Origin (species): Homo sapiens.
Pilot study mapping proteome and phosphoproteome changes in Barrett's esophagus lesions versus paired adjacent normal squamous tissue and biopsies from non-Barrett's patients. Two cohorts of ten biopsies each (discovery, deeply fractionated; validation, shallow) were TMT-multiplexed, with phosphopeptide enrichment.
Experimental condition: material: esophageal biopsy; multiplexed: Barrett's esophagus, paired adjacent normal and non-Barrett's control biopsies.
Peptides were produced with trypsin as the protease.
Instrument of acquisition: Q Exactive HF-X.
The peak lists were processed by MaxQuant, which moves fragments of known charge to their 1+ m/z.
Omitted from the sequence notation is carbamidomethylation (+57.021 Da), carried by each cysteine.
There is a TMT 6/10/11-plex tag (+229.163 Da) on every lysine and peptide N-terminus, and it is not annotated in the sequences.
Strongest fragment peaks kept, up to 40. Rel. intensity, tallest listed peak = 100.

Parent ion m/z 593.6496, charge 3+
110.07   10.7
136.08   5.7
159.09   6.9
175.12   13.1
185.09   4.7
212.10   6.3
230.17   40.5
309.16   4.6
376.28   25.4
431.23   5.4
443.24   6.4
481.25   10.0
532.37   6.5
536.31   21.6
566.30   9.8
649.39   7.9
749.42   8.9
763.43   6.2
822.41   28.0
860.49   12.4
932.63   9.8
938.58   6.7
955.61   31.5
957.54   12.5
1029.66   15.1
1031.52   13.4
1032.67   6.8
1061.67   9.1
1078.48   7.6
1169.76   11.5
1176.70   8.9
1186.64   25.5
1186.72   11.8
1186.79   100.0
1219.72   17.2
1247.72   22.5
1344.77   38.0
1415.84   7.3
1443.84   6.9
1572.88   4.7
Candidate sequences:
* STTTSDPPNICK [very high, 99%]
Modifications: only the fixed ones
Calculated monoisotopic mass: 1777.9286 Da
Mass error: -0.9 ppm
Matched intensity: 25%
Backbone bonds with an ion: 6 of 11
Protein: Protein PRRC2C (PRRC2C, Q9Y520)
Residues: 2330-2341
Neutral mass: 1777.927 Da
Residues whose order the peaks leave open: S1-D6
Fragment annotation:
110.07   10.7 unknown
136.08   5.7 unknown
159.09   6.9 unknown
175.12   13.1 unknown
185.09   4.7 unknown
212.10   6.3 unknown
230.17   40.5 tag ion
309.16   4.6 unknown
376.28   25.4 y1
431.23   5.4 unknown
443.24   6.4 unknown
481.25   10.0 unknown
532.37   6.5 unknown
536.31   21.6 y2
566.30   9.8 unknown
649.39   7.9 y3
749.42   8.9 unknown
763.43   6.2 y4
822.41   28.0 b6
860.49   12.4 y5
932.63   9.8 unknown
938.58   6.7 unknown
955.61   31.5 unknown
957.54   12.5 y6
1029.66   15.1 unknown
1031.52   13.4 unknown
1032.67   6.8 unknown
1061.67   9.1 unknown
1078.48   7.6 unknown
1169.76   11.5 unknown
1176.70   8.9 unknown
1186.64   25.5 unknown
1186.72   11.8 unknown
1186.79   100.0 unknown
1219.72   17.2 unknown
1247.72   22.5 unknown
1344.77   38.0 unknown
1415.84   7.3 unknown
1443.84   6.9 unknown
1572.88   4.7 unknown